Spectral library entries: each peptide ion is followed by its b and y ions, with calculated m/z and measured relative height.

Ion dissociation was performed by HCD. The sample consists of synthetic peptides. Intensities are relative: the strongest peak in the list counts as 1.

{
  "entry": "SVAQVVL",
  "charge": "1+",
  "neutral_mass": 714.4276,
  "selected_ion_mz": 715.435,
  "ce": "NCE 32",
  "m_z": [386.20,187.11,485.27,258.14,584.34,231.17],
  "RelativeIntensity": [1.00,0.68,0.64,0.44,0.08,0.06],
  "ion": ["b4","b2","b5","b3","b6","y2"]
}

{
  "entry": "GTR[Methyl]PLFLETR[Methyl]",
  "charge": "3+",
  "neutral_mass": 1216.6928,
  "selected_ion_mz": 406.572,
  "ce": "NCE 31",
  "m_z": [419.22,532.31,290.18,539.33,686.40,189.13,329.19,679.38,515.29,343.70,266.66,530.32,426.25,799.48,159.08,270.17],
  "RelativeIntensity": [1.00,0.76,0.71,0.69,0.61,0.24,0.17,0.17,0.06,0.05,0.04,0.04,0.03,0.03,0.02,0.01],
  "ion": ["y3","y4","y2","b5","b6","y1","b3","y5","b9++","b6++","y4++","y8++","b4","b7","b2","b5++"]
}

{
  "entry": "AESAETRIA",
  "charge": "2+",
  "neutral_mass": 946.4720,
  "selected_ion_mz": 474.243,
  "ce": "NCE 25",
  "m_z": [747.40,201.09,589.33,660.37,460.29,288.12,374.20,745.35,373.18,359.24,429.72,858.43,203.14,359.16,438.72,488.20,876.44],
  "RelativeIntensity": [1.00,0.48,0.28,0.19,0.18,0.09,0.07,0.05,0.04,0.03,0.03,0.03,0.02,0.02,0.02,0.01,0.01],
  "ion": ["y7","b2","y5","y6","y4","b3","y7++","b7","b7++","y3","b8++","b8","y2","b4","y8++","b5","y8"]
}

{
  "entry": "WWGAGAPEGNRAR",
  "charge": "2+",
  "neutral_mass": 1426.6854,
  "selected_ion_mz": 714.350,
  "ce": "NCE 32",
  "m_z": [621.31,1055.53,175.12,799.42,573.32,373.17,528.27,400.21,430.19,927.48,629.28,1253.58,464.24,998.51,855.38,246.16],
  "RelativeIntensity": [1.00,0.93,0.76,0.57,0.36,0.35,0.35,0.33,0.26,0.24,0.23,0.13,0.11,0.08,0.07,0.06],
  "ion": ["y12++","y11","y1","y7","y5","b2","y11++","y7++","b3","y9","b6","b12","y9++","y10","b8","y2"]
}

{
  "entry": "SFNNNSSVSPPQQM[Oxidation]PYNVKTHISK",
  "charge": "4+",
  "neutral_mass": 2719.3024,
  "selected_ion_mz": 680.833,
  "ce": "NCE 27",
  "m_z": [595.31,843.94,892.46,935.98,624.32,562.96,234.14,235.11,585.34,593.83,731.38,751.30,1186.66,147.11,577.24,664.27,713.43,347.23,667.35,795.41,829.41,850.37,937.40,463.19,484.29,926.54,829.73,985.51,1029.03],
  "RelativeIntensity": [1.00,0.51,0.48,0.16,0.12,0.10,0.06,0.06,0.05,0.05,0.05,0.05,0.05,0.04,0.04,0.04,0.04,0.03,0.03,0.03,0.03,0.03,0.03,0.02,0.02,0.02,0.01,0.01,0.01],
  "ion": ["y15+++","y14++","y15++","y16++","y16+++","y14+++","y2","b2","y5","y10++","y12++","b7","y10","y1","b5","b6","y6","y3","y11++","y13++","y22+++","b8","b9","b4","y4","y8","b22+++","y17++","y18++"]
}

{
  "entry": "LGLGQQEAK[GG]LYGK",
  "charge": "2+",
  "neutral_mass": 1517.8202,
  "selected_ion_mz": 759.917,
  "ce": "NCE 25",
  "m_z": [674.86,703.38,618.32,1050.56,204.13,922.50,367.20,793.46,1152.64,1235.64,480.28,1315.70,1039.55,722.42,469.28,597.34,1178.62,171.11,797.42,147.11,726.38,284.20,341.22],
  "RelativeIntensity": [1.00,0.96,0.90,0.88,0.82,0.78,0.64,0.61,0.61,0.61,0.58,0.52,0.45,0.37,0.36,0.22,0.22,0.18,0.18,0.17,0.15,0.13,0.13],
  "ion": ["y11++","y12++","y10++","y8","y2","y7","y3","y6","b10","y10","y4","b11","b9","y5","b5","b6","y9","b2","b8","y1","b7","b3","b4"]
}

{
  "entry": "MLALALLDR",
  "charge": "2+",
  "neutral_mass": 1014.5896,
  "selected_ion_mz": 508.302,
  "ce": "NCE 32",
  "m_z": [771.47,587.35,245.13,700.44,316.17,516.31,175.12,884.56,403.23,290.15,429.25,500.29],
  "RelativeIntensity": [1.00,0.51,0.39,0.36,0.31,0.20,0.15,0.15,0.09,0.03,0.02,0.02],
  "ion": ["y7","y5","b2","y6","b3","y4","y1","y8","y3","y2","b4","b5"]
}

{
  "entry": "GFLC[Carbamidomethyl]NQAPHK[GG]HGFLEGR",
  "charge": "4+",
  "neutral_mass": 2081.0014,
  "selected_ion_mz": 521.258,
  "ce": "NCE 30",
  "m_z": [646.34,588.95,802.91,681.85,626.64,205.10,597.81,678.36,882.92,535.61,232.14,745.88,815.42,474.27,529.28,408.21,318.18,361.18,888.40,431.23,1057.55,1291.67,175.12,398.88,497.59],
  "RelativeIntensity": [1.00,0.75,0.54,0.46,0.36,0.31,0.22,0.19,0.19,0.17,0.16,0.15,0.13,0.10,0.10,0.08,0.07,0.06,0.05,0.04,0.04,0.04,0.03,0.02,0.02],
  "ion": ["y10++","y14+++","y13++","y11++","y15+++","b2","y9++","y6","y14++","y13+++","y2","y12++","y7","y4","y8++","y7++","b3","y3","b8","y10+++","y8","y10","y1","y9+++","y12+++"]
}

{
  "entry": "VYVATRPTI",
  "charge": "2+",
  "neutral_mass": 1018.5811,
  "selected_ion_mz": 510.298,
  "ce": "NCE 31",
  "m_z": [757.46,658.39,263.14,920.52,587.35,330.20,362.21,486.30,132.10,690.39],
  "RelativeIntensity": [1.00,0.65,0.39,0.19,0.17,0.05,0.03,0.03,0.02,0.01],
  "ion": ["y7","y6","b2","y8","y5","y3","b3","y4","y1","b6"]
}

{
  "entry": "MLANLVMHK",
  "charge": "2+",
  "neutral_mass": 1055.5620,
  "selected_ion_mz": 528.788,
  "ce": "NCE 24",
  "m_z": [812.44,245.13,741.41,463.27,406.73,514.28,925.53,316.17,415.21,284.17,147.11,627.36,543.30,910.46,430.21,642.36],
  "RelativeIntensity": [1.00,0.50,0.27,0.25,0.23,0.17,0.17,0.12,0.12,0.10,0.08,0.08,0.06,0.06,0.04,0.04],
  "ion": ["y7","b2","y6","y8++","y7++","y4","y8","b3","y3","y2","y1","y5","b5","b8","b4","b6"]
}

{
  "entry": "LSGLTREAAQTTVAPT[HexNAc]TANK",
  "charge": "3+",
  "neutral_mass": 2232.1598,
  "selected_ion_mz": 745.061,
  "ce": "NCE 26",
  "m_z": [834.42,905.46,1004.53,514.28,1027.55,615.33,1399.75,1328.72,564.80,899.49,1105.57,828.46,201.12,1206.62,417.71],
  "RelativeIntensity": [1.00,0.79,0.46,0.23,0.23,0.17,0.17,0.16,0.10,0.10,0.10,0.08,0.07,0.07,0.06],
  "ion": ["y6","y7","y8","b10++","b10","b12++","b14","b13","b11++","b9","y9","b8","b2","y10","y6++"]
}

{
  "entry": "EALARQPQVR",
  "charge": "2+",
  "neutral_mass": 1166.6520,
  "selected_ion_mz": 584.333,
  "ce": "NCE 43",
  "m_z": [175.12,201.09,499.30,766.42,541.31,314.17,627.36,274.19,894.48,669.37,402.25],
  "RelativeIntensity": [1.00,0.26,0.26,0.11,0.10,0.08,0.08,0.06,0.06,0.05,0.02],
  "ion": ["y1","b2","y4","b7","b5","b3","y5","y2","b8","b6","y3"]
}